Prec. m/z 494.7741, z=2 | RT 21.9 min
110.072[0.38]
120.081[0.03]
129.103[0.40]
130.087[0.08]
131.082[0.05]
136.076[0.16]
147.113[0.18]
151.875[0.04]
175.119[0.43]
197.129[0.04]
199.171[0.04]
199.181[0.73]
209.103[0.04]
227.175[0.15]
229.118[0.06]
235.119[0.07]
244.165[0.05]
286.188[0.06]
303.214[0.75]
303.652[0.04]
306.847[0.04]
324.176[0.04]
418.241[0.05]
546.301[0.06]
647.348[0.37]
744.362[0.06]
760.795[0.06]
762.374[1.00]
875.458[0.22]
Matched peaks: 175.119 y1 +R, 303.214 y2 +K, 418.241 y3 +D, 546.301 y4 +Q, 647.348 y5 +T, 324.176 y5(2+), 762.374 y6 +D, 875.458 y7 +L, 227.175 b2 +LL, 286.188 y2-NH3, 744.362 y6-H2O, 199.181 a2, 229.118 internal-LD
Proposed peptide: LLDTQDKR
Certainty: 0.99
Close rivals: none
PTMs: none; Molecular formula: C41H73N13O15; Monoisotopic mass: 987.5349 Da; Precursor error: -1.3 ppm; Intensity explained: 70%; From protein: BRCA1-A complex subunit Abraxas 1 (ABRAXAS1, Q6UWZ7); Order not shown by the fragments: none

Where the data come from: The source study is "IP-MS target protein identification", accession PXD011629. Proteins were digested with trypsin. The spectra were recorded with HCD fragmentation.